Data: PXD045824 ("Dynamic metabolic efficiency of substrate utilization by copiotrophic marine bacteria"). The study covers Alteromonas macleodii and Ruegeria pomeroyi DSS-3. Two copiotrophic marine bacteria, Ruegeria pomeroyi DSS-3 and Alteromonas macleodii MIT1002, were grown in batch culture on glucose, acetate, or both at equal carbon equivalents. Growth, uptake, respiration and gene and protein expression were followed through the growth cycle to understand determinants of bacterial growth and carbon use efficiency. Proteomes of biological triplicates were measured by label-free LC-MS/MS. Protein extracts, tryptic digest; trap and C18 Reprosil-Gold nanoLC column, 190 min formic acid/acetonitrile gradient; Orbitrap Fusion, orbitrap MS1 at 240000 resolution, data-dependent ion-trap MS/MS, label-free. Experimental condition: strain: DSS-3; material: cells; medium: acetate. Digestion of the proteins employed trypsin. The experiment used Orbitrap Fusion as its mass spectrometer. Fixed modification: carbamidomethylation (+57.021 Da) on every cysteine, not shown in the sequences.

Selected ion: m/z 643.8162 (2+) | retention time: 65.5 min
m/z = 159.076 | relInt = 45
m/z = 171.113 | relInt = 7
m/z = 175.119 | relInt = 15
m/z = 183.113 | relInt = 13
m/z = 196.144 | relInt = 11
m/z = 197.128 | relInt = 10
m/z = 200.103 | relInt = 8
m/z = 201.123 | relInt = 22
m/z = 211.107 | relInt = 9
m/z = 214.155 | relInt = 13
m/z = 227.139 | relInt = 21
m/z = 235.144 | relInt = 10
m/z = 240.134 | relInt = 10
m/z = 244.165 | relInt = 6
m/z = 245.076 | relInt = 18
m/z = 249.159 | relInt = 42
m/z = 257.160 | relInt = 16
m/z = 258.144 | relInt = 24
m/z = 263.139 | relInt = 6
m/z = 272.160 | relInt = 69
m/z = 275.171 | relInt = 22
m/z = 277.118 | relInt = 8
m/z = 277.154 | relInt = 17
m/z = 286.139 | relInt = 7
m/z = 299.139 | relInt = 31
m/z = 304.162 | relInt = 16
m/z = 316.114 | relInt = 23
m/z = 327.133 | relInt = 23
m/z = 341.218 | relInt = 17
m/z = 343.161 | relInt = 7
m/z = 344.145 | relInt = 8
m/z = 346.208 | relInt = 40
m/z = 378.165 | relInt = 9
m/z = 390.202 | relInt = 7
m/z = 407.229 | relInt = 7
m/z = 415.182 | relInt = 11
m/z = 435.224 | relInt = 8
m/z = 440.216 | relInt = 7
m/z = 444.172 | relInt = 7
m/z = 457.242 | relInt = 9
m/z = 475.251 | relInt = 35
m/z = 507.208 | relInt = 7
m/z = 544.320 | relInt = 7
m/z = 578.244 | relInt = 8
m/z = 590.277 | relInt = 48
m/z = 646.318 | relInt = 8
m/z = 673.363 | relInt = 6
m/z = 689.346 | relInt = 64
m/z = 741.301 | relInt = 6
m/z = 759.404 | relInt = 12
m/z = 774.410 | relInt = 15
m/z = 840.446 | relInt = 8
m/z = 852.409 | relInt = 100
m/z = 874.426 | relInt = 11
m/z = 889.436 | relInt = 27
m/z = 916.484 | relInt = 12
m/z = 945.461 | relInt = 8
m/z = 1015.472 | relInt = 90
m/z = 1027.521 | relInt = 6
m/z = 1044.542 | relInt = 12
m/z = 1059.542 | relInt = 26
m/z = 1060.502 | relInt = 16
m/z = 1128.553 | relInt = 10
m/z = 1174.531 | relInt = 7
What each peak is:
275.171 y_2
346.208 y_3
475.251 y_4
590.277 y_5
689.346 y_6
852.409 y_7
1015.472 y_8
1128.553 y_9
159.076 b_2
272.160 b_3
435.224 b_4
257.160 y_2-H2O
258.144 y_2-NH3
457.242 y_4-H2O
244.165 a_3
407.229 a_4
200.103 internal AQ
235.144 internal YV-CO
245.076 internal DE
249.159 internal IY-CO
263.139 internal YV
277.154 internal IY
299.139 internal YY-CO
316.114 internal DEA
327.133 internal YY
344.145 internal VDE
378.165 internal YVD
415.182 internal VDEA
440.216 internal IYY
444.172 internal DEAQ
507.208 internal YVDE
Match: SAIYYVDEAQK - 99%
Elemental formula: C58H87N13O20; Calculated monoisotopic mass: 1285.6190 Da; Precursor mass error: -0.9 ppm; Backbone bonds with an ion: 8 of 10; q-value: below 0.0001; From protein: Peptide methionine sulfoxide reductase MsrA (msrA-2, Q5LM24); Position in protein: 93-103